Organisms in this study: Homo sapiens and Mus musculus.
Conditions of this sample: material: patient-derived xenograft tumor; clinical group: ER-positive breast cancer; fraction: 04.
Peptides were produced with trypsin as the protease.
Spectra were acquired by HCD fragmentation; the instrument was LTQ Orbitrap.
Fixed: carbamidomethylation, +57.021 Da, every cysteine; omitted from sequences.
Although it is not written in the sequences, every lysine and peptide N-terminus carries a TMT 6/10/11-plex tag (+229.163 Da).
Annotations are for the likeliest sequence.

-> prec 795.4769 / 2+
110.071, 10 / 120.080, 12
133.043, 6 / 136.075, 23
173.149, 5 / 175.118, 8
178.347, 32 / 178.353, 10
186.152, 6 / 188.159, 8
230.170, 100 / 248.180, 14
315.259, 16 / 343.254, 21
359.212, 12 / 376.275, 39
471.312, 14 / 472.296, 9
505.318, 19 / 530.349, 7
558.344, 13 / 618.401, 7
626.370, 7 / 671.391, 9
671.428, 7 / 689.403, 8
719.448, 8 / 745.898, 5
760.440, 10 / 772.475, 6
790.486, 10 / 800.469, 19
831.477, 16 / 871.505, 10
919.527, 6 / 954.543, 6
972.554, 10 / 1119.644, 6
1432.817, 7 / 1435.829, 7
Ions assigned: {"376.275": "y1", "505.318": "y2", "618.401": "y3", "719.448": "y4", "790.486": "y5", "919.527": "y6", "1119.644": "y8", "343.254": "b1", "471.312": "b2", "558.344": "b3", "671.428": "b4", "800.469": "b5", "871.505": "b6", "972.554": "b7", "772.475": "y5-H2O", "954.543": "b7-H2O", "315.259": "a1", "530.349": "a3", "230.170": "intact tag"}
Suggested sequence: IQSLEATIEK
Posterior probability: 99%
Other contenders: none close
Modifications: only the fixed ones; Calculated mass: 1588.9442 Da; Precursor error: -3.1 ppm; Explained intensity: 59%; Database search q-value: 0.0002; Source protein: TBC1 domain family member 1 (TBC1D1, Q86TI0); Location: 1108-1117; Protein's organism: Homo sapiens; Residues the ladder does not order: none